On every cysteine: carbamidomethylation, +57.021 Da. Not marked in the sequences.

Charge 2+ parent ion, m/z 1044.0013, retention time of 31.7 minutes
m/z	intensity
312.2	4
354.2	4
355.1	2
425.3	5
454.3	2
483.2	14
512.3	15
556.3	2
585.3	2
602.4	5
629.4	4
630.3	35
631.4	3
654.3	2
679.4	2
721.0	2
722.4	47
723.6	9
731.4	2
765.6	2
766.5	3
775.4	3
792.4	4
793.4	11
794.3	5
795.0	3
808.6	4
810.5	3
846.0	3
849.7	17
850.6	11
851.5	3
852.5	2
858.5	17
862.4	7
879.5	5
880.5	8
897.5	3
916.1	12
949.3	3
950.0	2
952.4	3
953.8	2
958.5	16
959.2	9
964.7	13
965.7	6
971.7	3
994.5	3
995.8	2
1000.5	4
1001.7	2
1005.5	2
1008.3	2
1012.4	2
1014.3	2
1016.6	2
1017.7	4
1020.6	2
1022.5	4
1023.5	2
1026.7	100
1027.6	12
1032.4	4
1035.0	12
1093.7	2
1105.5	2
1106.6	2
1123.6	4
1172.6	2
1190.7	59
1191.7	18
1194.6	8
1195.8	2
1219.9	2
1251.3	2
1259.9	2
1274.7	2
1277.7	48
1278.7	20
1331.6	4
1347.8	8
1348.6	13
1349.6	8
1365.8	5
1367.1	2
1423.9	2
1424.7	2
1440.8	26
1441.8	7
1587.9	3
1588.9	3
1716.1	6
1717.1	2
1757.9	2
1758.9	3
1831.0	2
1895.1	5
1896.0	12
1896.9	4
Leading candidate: QQDQFYSPENQPISLHR 0.99
Elemental formula: C91H135N27O30
Calculated mass: 2085.9868 Da
Precursor error: +0.6 ppm
Intensity explained: 64%
Bonds covered: 13 of 16
Species: Trypanosoma brucei
Labelled peaks:
- 312.2: y2
- 425.3: y3
- 512.3: y4
- 722.4: y6
- 850.6: y7
- 964.7: y8
- 1093.7: y9
- 1190.7: y10
- 1277.7: y11
- 1440.8: y12
- 721.0: y12^2
- 1587.9: y13
- 858.5: y14^2
- 1831.0: y15
- 916.1: y15^2
- 810.5: b6
- 897.5: b7
- 994.5: b8
- 1123.6: b9
- 1172.6: y10-H2O
- 849.7: y14-H2O^2
- 354.2: b3-H2O
- 483.2: b4-NH3
- 629.4: b5-H2O
- 630.3: b5-NH3
- 792.4: b6-H2O
- 793.4: b6-NH3
- 879.5: b7-H2O
- 880.5: b7-NH3
- 1105.5: b9-H2O
- 1106.6: b9-NH3
- 1348.6: b11-NH3
- 1757.9: b15-H2O
- 1758.9: b15-NH3
- 1896.0: b16-NH3
- 1035.0: precursor-H2O^2
- 631.4: b5-NH3 iso1
- 723.6: y6 iso1
- 794.3: b6-NH3 iso1
- 851.5: y7 iso1
- 965.7: y8 iso1
- 1191.7: y10 iso1
- 1278.7: y11 iso1
- 1349.6: b11-NH3 iso1
- 1441.8: y12 iso1
- 1588.9: y13 iso1
- 1896.9: b16-NH3 iso1

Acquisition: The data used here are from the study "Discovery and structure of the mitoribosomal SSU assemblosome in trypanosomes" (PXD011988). The sample originates from Trypanosoma brucei brucei TREU927. Digestion was done with trypsin. The mass spectrometer used for acquisition was LTQ Orbitrap Elite. Fragment masses are of low resolution, good to about 0.5 m/z.